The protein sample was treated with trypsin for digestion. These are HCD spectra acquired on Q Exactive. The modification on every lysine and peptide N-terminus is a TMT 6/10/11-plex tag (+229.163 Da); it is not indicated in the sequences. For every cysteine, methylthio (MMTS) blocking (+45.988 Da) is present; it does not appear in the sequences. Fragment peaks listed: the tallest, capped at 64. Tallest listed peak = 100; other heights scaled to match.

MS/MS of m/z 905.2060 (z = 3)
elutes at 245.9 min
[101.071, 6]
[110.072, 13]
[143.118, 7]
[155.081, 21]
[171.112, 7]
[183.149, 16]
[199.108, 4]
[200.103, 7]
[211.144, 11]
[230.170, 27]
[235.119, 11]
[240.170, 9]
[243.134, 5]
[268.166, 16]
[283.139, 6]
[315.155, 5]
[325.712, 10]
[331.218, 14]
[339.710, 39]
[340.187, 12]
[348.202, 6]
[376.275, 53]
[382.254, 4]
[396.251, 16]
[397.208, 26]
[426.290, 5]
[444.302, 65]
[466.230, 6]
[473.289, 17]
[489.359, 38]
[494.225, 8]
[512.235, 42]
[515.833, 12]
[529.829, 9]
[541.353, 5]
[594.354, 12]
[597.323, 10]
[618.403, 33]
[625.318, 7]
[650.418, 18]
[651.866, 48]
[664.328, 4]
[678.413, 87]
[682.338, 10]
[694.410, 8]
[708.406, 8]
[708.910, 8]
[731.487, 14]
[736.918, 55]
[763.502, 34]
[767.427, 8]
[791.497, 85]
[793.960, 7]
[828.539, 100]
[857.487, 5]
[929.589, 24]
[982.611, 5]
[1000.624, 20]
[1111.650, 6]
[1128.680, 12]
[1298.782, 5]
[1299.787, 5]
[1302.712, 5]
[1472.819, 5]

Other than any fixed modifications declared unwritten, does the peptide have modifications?
No modification to report.

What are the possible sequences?
TLPHLPGLEDLGIQATPLELK (high)

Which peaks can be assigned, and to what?
ion	m/z
immonium Q	101.071
immonium H	110.072
int(GL-CO)	143.118
int(PG)	155.081
int(GL)	171.112
int(LP-CO)	183.149
int(TP)	199.108
int(QA)	200.103
int(LP)	211.144
intact tag	230.170
int(PH)	235.119
int(LE)	243.134
int(LPG)	268.166
b1	331.218
b4(2+)	339.710
int(PLE)	340.187
int(LPH)	348.202
y1	376.275
b5(2+)	396.251
int(PGLE)	397.208
b2-H2O	426.290
b2	444.302
b7(2+)	473.289
y2	489.359
int(PGLED)	512.235
b8(2+)	529.829
b3	541.353
b9(2+)	594.354
y3	618.403
int(PGLEDL)	625.318
a4	650.418
b10(2+)	651.866
b4	678.413
b11(2+)	708.406
b11(2+)+i	708.910
y4	731.487
b12(2+)	736.918
a5	763.502
b5	791.497
y5	828.539
b14(2+)	857.487
y6	929.589
y7-H2O	982.611
y7	1000.624
y8-NH3	1111.650
y8	1128.680
y10	1298.782
y10+i	1299.787
b12	1472.819

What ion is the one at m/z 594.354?
m/z 594.354 is assigned as b9(2+), that is, the first 9 residues (TLPHLPGLE), charge 2+.